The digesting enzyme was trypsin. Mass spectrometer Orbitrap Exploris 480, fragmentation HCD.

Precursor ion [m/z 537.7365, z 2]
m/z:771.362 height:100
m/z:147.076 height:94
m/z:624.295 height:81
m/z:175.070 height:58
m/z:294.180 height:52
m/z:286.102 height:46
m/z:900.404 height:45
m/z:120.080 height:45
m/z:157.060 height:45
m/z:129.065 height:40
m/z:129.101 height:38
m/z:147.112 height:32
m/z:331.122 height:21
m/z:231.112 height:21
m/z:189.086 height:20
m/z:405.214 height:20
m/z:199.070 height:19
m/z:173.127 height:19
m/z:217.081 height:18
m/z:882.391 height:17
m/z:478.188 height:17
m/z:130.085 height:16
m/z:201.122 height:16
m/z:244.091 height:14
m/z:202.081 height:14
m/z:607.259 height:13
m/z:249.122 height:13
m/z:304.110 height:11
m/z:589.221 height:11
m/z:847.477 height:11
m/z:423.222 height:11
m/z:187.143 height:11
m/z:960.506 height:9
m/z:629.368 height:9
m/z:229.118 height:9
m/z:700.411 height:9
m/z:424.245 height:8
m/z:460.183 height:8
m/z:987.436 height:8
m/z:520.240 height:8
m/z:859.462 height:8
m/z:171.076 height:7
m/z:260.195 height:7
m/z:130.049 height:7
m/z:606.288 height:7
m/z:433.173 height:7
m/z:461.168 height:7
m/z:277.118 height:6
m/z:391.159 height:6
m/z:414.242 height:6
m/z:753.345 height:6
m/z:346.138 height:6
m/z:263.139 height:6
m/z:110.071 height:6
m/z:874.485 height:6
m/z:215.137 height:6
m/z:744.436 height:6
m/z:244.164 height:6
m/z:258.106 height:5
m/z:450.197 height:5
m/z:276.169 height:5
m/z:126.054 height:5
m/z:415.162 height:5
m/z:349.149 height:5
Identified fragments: 147.112: y1, 294.180: y2, 423.222: y3, 624.295: y5, 771.362: y6, 900.404: y7, 987.436: y8, 175.070: b2, 304.110: b3, 129.101: y1-H2O, 130.085: y1-NH3, 276.169: y2-H2O, 405.214: y3-H2O, 520.240: y4-NH3, 606.288: y5-H2O, 753.345: y6-H2O, 882.391: y7-H2O, 157.060: b2-H2O, 286.102: b3-H2O, 433.173: b4-H2O, 147.076: a2, 189.086: SE-CO internal, 199.070: SE-H2O internal, 202.081: SN internal, 217.081: SE internal, 244.091: NE internal, 249.122: EF-CO internal, 277.118: EF internal, 331.122: SNE internal, 349.149: FSN internal, 391.159: NEF internal, 478.188: EFSN internal, 120.080: immonium F
ID: SSEFSNEFK
Estimated probability: 0.99
Molecular formula: C47H67N11O18
Matched intensity: 75%
Cleavages seen: 7 of 8
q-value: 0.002
Residues the ladder does not order: S5-N6